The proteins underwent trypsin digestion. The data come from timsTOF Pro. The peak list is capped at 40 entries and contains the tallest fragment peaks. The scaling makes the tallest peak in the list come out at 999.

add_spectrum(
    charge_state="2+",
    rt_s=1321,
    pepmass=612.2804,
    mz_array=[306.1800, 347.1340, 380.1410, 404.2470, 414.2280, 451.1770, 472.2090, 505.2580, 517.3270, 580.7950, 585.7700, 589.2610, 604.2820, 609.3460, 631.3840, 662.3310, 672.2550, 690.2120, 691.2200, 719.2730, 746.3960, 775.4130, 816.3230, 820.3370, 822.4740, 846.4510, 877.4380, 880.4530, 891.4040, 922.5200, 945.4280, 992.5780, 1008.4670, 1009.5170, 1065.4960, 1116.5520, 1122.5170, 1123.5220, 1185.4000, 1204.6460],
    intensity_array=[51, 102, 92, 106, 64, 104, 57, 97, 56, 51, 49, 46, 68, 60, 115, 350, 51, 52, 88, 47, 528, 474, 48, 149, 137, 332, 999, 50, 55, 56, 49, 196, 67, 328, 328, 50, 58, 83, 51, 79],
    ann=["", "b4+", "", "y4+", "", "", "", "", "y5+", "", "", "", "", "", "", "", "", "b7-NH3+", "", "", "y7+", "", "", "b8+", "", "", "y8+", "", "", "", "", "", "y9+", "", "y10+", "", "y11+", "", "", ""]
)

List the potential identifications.
#1 TGGMMDNIVASK | 99%

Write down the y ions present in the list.
y4, y5, y7, y8, y9, y10 and y11.

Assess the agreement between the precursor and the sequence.
Using the theoretical m/z of 612.2916, one obtains an error of -18.2 ppm.

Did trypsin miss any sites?
No missed cleavages.

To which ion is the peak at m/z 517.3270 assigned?
That peak, m/z 517.3270, is y5+: the last 5 residues (IVASK), charge 1+.